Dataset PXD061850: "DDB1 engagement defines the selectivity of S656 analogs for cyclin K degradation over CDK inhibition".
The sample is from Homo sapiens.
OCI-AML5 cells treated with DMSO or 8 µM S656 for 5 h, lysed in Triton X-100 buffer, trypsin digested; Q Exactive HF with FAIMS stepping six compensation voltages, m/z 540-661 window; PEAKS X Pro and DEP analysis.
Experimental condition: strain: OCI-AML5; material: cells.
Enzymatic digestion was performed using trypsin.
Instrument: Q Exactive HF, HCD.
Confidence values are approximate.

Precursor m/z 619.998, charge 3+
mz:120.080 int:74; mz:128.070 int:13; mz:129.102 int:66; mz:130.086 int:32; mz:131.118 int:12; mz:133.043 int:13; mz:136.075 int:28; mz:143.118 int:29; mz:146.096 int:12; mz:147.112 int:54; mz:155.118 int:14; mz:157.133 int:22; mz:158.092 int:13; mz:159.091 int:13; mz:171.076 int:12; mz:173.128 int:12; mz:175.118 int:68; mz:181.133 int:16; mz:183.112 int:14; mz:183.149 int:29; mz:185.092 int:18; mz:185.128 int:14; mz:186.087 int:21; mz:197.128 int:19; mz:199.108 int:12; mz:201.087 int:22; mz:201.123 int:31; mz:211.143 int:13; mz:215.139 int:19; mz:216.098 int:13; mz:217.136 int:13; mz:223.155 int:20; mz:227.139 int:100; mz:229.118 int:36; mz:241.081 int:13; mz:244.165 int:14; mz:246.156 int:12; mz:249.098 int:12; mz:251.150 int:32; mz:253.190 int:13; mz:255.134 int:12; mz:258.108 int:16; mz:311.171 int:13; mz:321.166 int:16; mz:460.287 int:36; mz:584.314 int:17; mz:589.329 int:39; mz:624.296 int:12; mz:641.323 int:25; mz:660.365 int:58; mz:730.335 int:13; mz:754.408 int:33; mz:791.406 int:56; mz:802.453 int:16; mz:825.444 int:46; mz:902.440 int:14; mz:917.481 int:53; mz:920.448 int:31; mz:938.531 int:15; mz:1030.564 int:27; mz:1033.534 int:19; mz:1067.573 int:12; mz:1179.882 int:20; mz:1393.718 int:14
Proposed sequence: [+26.0157]-KTQEQLALEMAELTAR
Confidence: 0.40
Other possibilities: anything else (prob. 0.60)
Precursor neutral mass: 1856.972 Da
Fragment matches:
m/z 155.118: b1
m/z 158.092: y1-NH3
m/z 175.118: y1
m/z 246.156: y2
m/z 321.166: b5++
m/z 460.287: y4
m/z 589.329: y5
m/z 624.296: b5-NH3
m/z 641.323: b5
m/z 660.365: y6
m/z 754.408: b6
m/z 791.406: y7
m/z 825.444: b7
m/z 902.440: y8-H2O
m/z 920.448: y8
m/z 938.531: b8
m/z 1033.534: y9
m/z 1067.573: b9